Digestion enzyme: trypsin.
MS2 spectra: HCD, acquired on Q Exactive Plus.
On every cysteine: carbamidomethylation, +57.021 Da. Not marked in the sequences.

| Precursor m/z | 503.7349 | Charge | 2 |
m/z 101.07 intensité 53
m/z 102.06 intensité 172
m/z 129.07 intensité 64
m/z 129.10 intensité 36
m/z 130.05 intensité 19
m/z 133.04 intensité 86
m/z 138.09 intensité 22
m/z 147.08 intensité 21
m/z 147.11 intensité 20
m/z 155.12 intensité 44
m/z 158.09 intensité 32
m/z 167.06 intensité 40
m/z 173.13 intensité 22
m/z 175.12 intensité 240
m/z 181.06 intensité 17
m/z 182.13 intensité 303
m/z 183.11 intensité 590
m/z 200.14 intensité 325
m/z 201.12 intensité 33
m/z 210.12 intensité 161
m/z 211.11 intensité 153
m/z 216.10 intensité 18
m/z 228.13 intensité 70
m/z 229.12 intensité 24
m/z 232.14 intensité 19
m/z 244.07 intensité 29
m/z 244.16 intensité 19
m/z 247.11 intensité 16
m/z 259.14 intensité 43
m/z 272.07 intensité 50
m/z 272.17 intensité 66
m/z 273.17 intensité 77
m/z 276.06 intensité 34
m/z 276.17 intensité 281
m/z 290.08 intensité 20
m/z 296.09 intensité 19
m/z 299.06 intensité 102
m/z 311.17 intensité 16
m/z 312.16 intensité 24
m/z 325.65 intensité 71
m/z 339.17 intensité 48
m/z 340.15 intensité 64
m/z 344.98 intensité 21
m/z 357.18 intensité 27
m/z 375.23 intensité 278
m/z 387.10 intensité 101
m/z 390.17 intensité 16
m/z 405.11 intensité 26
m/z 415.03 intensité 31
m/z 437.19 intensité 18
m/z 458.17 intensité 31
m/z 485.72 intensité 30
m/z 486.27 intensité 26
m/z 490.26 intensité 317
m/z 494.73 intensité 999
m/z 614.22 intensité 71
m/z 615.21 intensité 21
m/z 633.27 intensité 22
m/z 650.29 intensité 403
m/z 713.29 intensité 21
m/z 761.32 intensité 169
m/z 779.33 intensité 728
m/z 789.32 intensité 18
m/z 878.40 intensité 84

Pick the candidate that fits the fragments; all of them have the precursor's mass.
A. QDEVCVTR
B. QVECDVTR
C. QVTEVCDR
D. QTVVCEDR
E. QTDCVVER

Answer B: QVECDVTR.

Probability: 0.99
Annotated peaks: 175.12 [y1] | 276.17 [y2] | 375.23 [y3] | 490.26 [y4] | 650.29 [y5] | 325.65 [y5^2+] | 779.33 [y6] | 390.17 [y6^2+] | 878.40 [y7] | 228.13 [b2] | 357.18 [b3] | 158.09 [y1-NH3] | 259.14 [y2-NH3] | 633.27 [y5-NH3] | 761.32 [y6-H2O] | 210.12 [b2-H2O] | 211.11 [b2-NH3] | 339.17 [b3-H2O] | 340.15 [b3-NH3] | 614.22 [b5-H2O] | 713.29 [b6-H2O] | 101.07 [a1] | 200.14 [a2] | 494.73 [precursor-H2O^2+] | 173.13 [int. VT-CO] | 183.11 [int. VT-H2O] | 201.12 [int. VT] | 229.12 [int. VE] | 272.07 [int. EC-H2O] | 276.06 [int. CD] | 290.08 [int. EC] | 387.10 [int. ECD-H2O] | 405.11 [int. ECD] | 102.06 [immonium E] | 133.04 [immonium C(cam)]